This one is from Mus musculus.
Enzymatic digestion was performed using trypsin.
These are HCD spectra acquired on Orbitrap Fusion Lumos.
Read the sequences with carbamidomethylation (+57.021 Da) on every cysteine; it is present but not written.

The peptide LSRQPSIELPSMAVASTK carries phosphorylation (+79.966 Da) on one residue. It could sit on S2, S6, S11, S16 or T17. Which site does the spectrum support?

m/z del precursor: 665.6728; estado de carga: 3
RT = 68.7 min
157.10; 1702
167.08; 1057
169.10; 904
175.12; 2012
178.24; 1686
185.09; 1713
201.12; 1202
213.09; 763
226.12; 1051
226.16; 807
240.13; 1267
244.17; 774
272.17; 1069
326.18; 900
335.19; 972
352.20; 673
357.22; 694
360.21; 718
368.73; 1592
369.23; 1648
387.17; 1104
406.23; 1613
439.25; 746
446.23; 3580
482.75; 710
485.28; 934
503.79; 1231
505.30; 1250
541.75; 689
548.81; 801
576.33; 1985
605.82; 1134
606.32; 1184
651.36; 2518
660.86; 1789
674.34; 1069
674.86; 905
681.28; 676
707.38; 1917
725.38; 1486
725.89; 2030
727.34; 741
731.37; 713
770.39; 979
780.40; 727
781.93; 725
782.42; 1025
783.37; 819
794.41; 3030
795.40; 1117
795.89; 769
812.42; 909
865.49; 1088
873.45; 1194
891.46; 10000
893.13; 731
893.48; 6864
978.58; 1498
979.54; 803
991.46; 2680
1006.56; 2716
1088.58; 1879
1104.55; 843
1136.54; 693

Result: site S6, LSRQPS[+79.9663]IELPSMAVASTK. The ion evidence from b2 at 201.12, b3 at 357.22 and b4 at 485.28 matches a modified S6 and not a modification on S2. ion(s): y9^2+ at 446.23, y8 at 794.41 and y9 at 891.46 | fits: S6 | does not fit: S11. For y9^2+ at 446.23, y8 at 794.41 and y9 at 891.46, S6 gives a match and placement on S16 gives none.

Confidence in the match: very strong, 98%
Fragment annotation:
891.46  y9
893.48  b8-98
446.23  y9^2+
794.41  y8
1006.56  b9-98
991.46  b8
651.36  b6-98
576.33  y6
707.38  y7
185.09  PS internal
157.10  PS-28 internal
406.23  y4
505.30  y5
503.79  b9-98^2+
201.12  b2
873.45  y9-18
795.40  b14^2+
387.17  PSMA internal
167.08  PS-18 internal
226.12  QP internal
335.19  y3
485.28  b4
326.18  b6-98^2+
1104.55  b9
781.93  b15-98^2+
357.22  b3